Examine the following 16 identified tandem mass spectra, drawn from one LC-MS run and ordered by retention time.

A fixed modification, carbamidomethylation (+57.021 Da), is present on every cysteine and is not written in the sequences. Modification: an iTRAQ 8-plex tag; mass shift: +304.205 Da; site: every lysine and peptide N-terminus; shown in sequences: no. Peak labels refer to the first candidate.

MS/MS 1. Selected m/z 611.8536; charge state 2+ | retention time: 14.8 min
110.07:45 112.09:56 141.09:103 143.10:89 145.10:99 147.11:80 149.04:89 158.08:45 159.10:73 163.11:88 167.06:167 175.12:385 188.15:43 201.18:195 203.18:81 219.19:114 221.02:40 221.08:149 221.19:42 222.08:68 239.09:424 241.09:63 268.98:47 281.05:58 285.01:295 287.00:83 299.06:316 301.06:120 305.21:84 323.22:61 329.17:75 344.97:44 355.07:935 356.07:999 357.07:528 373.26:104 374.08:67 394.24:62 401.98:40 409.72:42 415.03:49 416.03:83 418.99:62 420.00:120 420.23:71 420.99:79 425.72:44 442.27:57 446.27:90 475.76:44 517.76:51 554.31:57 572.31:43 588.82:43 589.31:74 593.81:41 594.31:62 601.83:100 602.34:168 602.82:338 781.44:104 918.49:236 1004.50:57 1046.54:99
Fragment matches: imm(H) = 110.07, imm(R-NH3) = 112.09, y1 = 175.12, y3 = 373.26, b5²⁺ = 425.72, b1 = 442.27, y7 = 781.44
First choice: HGVHDVVR (0.85)

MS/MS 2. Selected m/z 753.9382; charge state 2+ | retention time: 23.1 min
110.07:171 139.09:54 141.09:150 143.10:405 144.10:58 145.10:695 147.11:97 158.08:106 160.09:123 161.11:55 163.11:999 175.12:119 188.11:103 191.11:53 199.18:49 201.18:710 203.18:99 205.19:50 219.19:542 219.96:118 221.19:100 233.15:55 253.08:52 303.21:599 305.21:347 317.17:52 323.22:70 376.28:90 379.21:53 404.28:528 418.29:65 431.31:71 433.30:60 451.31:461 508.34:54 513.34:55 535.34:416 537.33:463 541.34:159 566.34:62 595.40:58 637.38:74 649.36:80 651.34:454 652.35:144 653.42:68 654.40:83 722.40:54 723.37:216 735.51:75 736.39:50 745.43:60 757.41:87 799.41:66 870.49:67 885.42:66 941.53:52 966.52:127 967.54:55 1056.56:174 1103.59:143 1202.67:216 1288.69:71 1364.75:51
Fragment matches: imm(H) = 110.07, a1 = 376.28, b4²⁺ = 379.21, b1 = 404.28, y1 = 451.31, a2 = 513.34, b2 = 541.34, y2 = 566.34, y3 = 637.38, precursor-NH3²⁺ = 745.43, b4 = 757.41, b5 = 870.49, b6 = 941.53, b7 = 1056.56, y7 = 1103.59
First choice: VHSELADK (0.99)

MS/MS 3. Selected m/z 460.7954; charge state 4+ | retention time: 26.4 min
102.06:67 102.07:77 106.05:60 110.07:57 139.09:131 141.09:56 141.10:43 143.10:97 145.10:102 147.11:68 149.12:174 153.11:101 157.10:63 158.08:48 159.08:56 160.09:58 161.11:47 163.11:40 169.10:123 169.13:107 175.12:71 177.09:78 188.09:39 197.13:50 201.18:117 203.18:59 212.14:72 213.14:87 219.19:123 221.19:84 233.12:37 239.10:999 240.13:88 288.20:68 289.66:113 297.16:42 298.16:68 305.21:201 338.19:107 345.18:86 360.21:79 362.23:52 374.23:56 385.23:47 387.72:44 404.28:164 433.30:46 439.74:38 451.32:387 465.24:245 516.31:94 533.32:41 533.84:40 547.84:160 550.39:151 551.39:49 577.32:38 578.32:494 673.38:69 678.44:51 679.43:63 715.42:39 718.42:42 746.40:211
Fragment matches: imm(E) = 102.06, b1 = 404.28, y1-H2O = 433.30, y1 = 451.32, b2 = 533.32, b4²⁺ = 547.84, y2 = 550.39
First choice: VEEKPVVK (0.90)

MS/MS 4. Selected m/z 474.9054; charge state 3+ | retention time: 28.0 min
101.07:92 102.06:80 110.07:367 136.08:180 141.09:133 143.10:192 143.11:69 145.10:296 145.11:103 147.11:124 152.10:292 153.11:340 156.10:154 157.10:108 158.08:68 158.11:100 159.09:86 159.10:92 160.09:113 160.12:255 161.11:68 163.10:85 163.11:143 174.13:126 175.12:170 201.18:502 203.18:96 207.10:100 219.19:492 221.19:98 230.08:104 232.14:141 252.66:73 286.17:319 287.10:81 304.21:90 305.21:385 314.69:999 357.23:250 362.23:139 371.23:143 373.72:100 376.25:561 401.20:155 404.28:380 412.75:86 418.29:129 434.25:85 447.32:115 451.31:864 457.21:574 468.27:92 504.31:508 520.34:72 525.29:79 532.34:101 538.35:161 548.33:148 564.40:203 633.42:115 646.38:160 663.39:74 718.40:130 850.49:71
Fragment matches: imm(E) = 102.06, imm(H) = 110.07, imm(Y) = 136.08, imm(W) = 159.09, y1 = 175.12, y2 = 232.14, b1 = 468.27, b2 = 525.29
First choice: YGWEVHDGR (0.90)

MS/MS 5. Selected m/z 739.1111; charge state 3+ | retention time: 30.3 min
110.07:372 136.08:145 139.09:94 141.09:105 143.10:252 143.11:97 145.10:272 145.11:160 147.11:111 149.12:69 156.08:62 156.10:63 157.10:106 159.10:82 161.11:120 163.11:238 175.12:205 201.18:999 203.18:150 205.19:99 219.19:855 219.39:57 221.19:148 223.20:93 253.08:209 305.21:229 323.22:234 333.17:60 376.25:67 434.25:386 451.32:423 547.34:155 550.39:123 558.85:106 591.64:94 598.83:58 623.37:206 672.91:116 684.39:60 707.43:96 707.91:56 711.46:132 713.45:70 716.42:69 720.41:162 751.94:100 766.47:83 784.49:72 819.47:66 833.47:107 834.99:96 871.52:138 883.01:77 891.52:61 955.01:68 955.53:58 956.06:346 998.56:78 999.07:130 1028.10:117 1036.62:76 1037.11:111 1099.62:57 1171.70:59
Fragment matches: imm(H) = 110.07, imm(Y) = 136.08, tag ion = 305.21, b1 = 434.25, y1 = 451.32, b2 = 547.34, y2 = 550.39, b4²⁺ = 558.85, b5²⁺ = 623.37, b6²⁺ = 672.91, b3 = 684.39, b7-H2O²⁺ = 707.43, b7-NH3²⁺ = 707.91, y3 = 713.45, b7²⁺ = 716.42, b8²⁺ = 751.94, y8²⁺ = 766.47, y4 = 784.49, b9²⁺ = 833.47, y9²⁺ = 834.99, y5 = 871.52, b10²⁺ = 883.01, y10²⁺ = 891.52, y7 = 1099.62
First choice: EIHKEVSAYVK (0.99)

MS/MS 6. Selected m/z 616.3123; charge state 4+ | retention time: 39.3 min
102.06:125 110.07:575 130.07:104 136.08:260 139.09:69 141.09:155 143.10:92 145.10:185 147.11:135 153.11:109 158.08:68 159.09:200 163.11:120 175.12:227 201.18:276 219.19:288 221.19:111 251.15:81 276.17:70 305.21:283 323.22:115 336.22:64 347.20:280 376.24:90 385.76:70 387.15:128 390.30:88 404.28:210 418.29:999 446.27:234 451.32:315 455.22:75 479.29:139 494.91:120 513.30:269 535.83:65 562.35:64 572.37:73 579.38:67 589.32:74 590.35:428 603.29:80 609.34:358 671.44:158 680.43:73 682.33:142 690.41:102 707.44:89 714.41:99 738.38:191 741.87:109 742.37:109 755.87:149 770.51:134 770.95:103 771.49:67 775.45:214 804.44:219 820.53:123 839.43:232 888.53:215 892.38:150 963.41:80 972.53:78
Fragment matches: imm(E) = 102.06, imm(H) = 110.07, imm(Y) = 136.08, y1 = 175.12, y2 = 276.17, y3 = 347.20, b1 = 404.28, y4 = 446.27, b10³⁺ = 455.22, a3 = 562.35, b3 = 590.35, b8²⁺ = 603.29, y5 = 609.34, b10²⁺ = 682.33, y6 = 738.38, b11²⁺ = 755.87, y7 = 839.43
First choice: VADPEHDHTGFLTEYVATR (0.99)

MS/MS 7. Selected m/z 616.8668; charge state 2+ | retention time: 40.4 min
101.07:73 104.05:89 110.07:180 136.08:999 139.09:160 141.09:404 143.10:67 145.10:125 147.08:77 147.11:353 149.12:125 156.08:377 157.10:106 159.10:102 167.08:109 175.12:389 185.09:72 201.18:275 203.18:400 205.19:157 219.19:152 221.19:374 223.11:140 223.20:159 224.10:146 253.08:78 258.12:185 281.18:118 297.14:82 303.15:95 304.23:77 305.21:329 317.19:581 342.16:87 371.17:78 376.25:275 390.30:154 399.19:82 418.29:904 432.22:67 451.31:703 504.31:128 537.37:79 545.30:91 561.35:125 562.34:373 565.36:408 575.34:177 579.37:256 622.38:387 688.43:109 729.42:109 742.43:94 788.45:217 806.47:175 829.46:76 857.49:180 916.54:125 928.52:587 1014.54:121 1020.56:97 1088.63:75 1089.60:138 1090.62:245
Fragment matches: imm(Q) = 101.07, y1 = 175.12, y3 = 317.19, b1 = 376.25, y4 = 432.22, b2 = 504.31, y5 = 545.30, b3 = 575.34, b4 = 688.43, y7 = 729.42, y8 = 857.49, b6 = 916.54
First choice: AQAILDAAR (0.99)

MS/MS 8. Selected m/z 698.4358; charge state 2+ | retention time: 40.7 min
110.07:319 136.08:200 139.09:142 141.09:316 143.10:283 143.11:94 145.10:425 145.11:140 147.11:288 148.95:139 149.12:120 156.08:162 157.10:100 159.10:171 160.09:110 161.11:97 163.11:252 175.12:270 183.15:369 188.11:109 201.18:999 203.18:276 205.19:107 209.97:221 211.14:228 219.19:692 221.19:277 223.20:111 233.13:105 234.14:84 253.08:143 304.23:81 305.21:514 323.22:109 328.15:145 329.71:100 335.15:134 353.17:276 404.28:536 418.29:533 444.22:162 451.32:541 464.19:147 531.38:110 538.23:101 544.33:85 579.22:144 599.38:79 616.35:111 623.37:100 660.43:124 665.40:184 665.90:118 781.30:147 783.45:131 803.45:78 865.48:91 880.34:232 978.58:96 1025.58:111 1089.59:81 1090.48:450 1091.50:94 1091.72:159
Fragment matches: b1 = 418.29, y1 = 451.32, b2 = 531.38, b3 = 660.43, y3 = 665.40, y5 = 865.48, y6 = 978.58
First choice: LLEAVDK (0.90)

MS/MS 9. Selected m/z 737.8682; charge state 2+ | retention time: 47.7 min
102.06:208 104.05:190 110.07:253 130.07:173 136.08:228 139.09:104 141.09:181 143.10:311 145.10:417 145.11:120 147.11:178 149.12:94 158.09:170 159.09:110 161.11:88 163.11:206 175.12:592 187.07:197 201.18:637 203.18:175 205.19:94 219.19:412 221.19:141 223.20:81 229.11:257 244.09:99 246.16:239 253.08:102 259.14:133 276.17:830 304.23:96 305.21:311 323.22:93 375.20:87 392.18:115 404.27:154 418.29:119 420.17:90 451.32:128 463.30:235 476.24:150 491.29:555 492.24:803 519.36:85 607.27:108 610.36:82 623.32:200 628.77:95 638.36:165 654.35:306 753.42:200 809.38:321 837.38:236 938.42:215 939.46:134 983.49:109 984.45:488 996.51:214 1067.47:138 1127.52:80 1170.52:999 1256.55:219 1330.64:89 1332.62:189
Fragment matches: imm(E) = 102.06, imm(M) = 104.05, y1-NH3 = 158.09, imm(W) = 159.09, y1 = 175.12, y2-NH3 = 259.14, y2 = 276.17, a1 = 463.30, b1 = 491.29, y4 = 492.24, y5 = 607.27, a2 = 610.36, b2 = 638.36, y7 = 837.38, b5 = 983.49, y8 = 984.45
First choice: WFVMDSETR (0.99)

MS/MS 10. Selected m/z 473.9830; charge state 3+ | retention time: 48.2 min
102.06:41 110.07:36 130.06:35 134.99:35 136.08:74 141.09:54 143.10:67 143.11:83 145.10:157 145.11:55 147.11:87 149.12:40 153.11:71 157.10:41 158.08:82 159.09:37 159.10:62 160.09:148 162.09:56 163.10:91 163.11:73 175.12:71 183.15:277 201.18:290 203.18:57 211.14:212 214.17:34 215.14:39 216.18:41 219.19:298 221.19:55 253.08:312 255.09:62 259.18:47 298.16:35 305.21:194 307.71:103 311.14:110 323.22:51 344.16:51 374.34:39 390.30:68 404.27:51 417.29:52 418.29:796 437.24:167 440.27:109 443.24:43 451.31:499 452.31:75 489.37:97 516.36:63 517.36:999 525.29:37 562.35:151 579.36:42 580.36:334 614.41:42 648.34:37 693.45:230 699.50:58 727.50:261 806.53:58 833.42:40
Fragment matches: imm(E) = 102.06, int PL-CO = 183.15, int PL = 211.14, tag ion = 305.21, a1 = 390.30, b1 = 418.29, y1 = 451.31, a2 = 489.37, b2 = 517.36, y2-H2O = 562.35, y2 = 580.36, b3 = 614.41, y3 = 693.45, a4 = 699.50, b4 = 727.50, y4 = 806.53
First choice: LVPLLEK (0.99)

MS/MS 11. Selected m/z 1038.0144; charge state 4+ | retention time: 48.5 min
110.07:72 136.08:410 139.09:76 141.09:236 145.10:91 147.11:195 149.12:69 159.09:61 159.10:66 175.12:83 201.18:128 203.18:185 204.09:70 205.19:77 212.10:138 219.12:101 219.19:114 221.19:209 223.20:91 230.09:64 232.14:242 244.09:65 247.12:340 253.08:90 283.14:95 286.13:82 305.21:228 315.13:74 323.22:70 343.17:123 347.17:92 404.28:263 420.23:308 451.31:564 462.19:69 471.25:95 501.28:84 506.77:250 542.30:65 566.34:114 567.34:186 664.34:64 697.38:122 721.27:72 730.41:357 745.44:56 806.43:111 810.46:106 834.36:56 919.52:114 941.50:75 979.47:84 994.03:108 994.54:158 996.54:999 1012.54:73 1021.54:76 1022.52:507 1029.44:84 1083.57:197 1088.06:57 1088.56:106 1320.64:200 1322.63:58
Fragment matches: imm(H) = 110.07, imm(Y) = 136.08, y1 = 175.12, y2 = 232.14, int PNA = 283.14, int AQD = 315.13, y3 = 347.17, b1 = 404.28, y4 = 462.19, b2 = 567.34, y7 = 721.27, b3 = 730.41, y8 = 834.36, b5 = 941.50, y15²⁺ = 994.03, b6-H2O = 994.54, b6 = 1012.54, b7 = 1083.57, y17²⁺ = 1088.06, y17²⁺ iso1 = 1088.56, y12 = 1320.64
First choice: VYYPNAAYAQDVAEDGMPHKPYILLSGDDDGR (0.90)

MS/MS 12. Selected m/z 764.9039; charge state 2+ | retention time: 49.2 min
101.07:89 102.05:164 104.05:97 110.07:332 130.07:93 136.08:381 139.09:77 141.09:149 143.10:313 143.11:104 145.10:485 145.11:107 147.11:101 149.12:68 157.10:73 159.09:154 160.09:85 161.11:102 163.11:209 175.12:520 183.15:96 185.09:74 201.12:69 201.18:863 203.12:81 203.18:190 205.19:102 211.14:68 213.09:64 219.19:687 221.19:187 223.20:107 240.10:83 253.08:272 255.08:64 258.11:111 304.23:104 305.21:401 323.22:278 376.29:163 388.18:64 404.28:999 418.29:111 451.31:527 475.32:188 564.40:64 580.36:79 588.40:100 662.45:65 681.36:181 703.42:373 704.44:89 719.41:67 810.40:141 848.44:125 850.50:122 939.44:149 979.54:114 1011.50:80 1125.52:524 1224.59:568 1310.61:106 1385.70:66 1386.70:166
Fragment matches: imm(E) = 102.05, imm(Y) = 136.08, imm(W) = 159.09, y1 = 175.12, a1 = 376.29, y3-NH3 = 388.18, b1 = 404.28, y5 = 681.36, b3 = 719.41, y6 = 810.40, b4 = 848.44, y7 = 939.44, b5 = 1011.50, y8 = 1125.52
First choice: VWEEYLTER (0.99)

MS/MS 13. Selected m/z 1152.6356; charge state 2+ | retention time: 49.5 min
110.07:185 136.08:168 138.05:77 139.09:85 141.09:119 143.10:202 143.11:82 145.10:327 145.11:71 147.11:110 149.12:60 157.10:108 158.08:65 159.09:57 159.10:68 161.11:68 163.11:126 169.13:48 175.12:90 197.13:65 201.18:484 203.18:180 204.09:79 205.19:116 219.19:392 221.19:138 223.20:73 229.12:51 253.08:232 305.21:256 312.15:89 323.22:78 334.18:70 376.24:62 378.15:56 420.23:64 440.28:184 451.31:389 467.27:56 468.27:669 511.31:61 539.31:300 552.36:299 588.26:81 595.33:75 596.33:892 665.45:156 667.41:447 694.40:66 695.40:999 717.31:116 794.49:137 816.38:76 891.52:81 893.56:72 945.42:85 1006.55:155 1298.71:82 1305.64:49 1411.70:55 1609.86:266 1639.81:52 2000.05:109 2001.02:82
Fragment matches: imm(Y) = 136.08, int GV = 157.10, int VP-CO = 169.13, int VP = 197.13, int EV = 229.12, tag ion = 305.21, int PVD = 312.15, a1 = 440.28, y1 = 451.31, b1 = 468.27, a2 = 511.31, b2 = 539.31, y2 = 552.36, int PVDFE = 588.26, b3 = 596.33, y3 = 665.45, a4 = 667.41, b4 = 695.40, int PVDFEE = 717.31, y4 = 794.49, b6 = 891.52, y5 = 893.56, b7 = 1006.55, y8 = 1298.71, b10 = 1411.70, y11 = 1609.86, b12 = 1639.81
First choice: YAGVPVDFEEVEITK (0.99)

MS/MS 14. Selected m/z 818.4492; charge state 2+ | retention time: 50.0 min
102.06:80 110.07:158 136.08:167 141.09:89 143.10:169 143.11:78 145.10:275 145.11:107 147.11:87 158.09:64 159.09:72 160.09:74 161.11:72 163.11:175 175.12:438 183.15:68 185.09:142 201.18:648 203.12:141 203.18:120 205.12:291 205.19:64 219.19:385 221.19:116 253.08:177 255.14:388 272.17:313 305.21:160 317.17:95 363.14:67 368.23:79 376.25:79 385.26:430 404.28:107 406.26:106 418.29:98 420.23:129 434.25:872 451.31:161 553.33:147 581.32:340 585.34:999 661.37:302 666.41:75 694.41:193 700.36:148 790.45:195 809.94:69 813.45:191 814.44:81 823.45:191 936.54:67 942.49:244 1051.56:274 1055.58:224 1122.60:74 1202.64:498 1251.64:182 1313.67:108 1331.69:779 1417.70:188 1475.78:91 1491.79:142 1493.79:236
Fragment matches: imm(E) = 102.06, y1-NH3 = 158.09, y1 = 175.12, y2-NH3 = 255.14, y2 = 272.17, y3-NH3 = 368.23, y3 = 385.26, a1 = 406.26, b1 = 434.25, a2 = 553.33, b2 = 581.32, y5 = 585.34, a3 = 666.41, b3 = 694.41, y6 = 700.36, precursor-NH3²⁺ = 809.94, y7 = 813.45, b4 = 823.45, b5 = 936.54, y8 = 942.49, b6 = 1051.56, y9 = 1055.58, b7 = 1122.60, y10 = 1202.64, b8 = 1251.64
First choice: EFIELDAELPR (0.99)

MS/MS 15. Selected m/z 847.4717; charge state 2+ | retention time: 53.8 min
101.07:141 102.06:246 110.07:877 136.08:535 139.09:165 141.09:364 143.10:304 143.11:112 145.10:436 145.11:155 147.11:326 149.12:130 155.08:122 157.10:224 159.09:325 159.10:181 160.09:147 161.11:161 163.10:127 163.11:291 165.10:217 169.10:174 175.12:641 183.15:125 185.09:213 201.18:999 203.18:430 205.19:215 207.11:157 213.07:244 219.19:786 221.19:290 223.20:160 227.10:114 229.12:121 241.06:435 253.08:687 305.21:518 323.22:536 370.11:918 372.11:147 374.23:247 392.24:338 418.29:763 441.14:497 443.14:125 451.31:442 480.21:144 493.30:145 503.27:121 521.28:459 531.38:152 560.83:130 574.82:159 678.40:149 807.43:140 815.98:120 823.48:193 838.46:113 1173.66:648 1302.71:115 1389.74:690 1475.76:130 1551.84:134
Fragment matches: imm(E) = 102.06, imm(Y) = 136.08, y1 = 175.12, b1 = 392.24, a2 = 493.30, b2-H2O = 503.27, b2 = 521.28, y5 = 678.40, y6 = 807.43, precursor-H2O²⁺ = 838.46, y10 = 1173.66, y11 = 1302.71
First choice: SEPGLVEYILNR (0.90)

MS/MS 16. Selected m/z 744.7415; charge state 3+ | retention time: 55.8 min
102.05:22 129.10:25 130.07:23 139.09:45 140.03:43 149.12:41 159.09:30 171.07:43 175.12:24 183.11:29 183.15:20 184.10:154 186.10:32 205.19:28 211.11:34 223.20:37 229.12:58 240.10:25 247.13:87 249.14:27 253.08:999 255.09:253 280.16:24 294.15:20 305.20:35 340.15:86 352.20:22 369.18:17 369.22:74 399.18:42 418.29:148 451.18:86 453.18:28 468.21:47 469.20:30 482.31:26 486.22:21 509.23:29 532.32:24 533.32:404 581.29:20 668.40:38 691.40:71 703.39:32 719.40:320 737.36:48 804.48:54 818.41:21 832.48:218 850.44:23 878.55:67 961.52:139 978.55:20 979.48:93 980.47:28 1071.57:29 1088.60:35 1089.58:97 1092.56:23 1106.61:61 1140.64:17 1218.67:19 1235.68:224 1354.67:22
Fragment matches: imm(E) = 102.05, y1 = 175.12, y3-NH3 = 352.20, y3 = 369.22, y4 = 482.31, y6 = 668.40, b4 = 737.36, b5 = 850.44, y8 = 878.55, b6 = 979.48, b7 = 1092.56, y10 = 1140.64, b9 = 1354.67
First choice: TSEDLEIFDPLSVIPPR (0.90)

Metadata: The sample was sourced from Penaeus vannamei. For digestion, trypsin was used. Tandem mass spectra were obtained on Q Exactive HF.